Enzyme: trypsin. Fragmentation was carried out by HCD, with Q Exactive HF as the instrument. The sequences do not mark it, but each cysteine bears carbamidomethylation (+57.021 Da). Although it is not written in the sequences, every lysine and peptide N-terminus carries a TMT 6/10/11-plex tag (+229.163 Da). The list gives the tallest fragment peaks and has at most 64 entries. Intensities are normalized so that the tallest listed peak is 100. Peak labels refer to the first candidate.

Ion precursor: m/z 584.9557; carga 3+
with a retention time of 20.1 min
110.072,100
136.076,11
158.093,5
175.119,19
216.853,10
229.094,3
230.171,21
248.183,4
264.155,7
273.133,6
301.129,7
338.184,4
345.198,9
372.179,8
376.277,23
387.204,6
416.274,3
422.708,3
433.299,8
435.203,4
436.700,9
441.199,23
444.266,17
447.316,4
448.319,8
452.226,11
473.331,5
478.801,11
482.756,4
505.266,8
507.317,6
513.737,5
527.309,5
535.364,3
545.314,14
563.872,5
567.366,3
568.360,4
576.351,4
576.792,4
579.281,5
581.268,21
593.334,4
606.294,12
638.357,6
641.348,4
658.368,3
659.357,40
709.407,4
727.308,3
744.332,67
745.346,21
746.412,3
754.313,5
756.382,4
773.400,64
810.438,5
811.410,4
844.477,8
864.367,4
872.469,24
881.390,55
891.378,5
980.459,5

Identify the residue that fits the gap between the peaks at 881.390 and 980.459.
The spacing of 99.069 matches valine (V), whose residue mass is 99.068.

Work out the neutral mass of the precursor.
1751.845 Da = 3 × (m/z − 1.00728).

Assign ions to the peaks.
immonium H	110.072
y5	744.332
b5	773.400
y6	881.390
b4	659.357
b6	872.469
y6++	441.199
intact tag	230.171
y4	581.268
y1	175.119
b2	444.266
b3	545.314
immonium Y	136.076
y3	452.226
b1	345.198
a6	844.477
b7++	505.266
int(HY)	301.129
int(HY-CO)	273.133
parent-NH3+++	579.281
y1-NH3	158.093
y7	980.459
y6-NH3	864.367
y3-NH3	435.203
b4-H2O	641.348
y2	338.184
y5-NH3	727.308
int(NN)	229.094
a2	416.274

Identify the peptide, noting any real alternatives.
DVTNNVHYENYR, firm

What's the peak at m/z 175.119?
Identity of m/z 175.119: y1 - the last residue (R), charge 1+.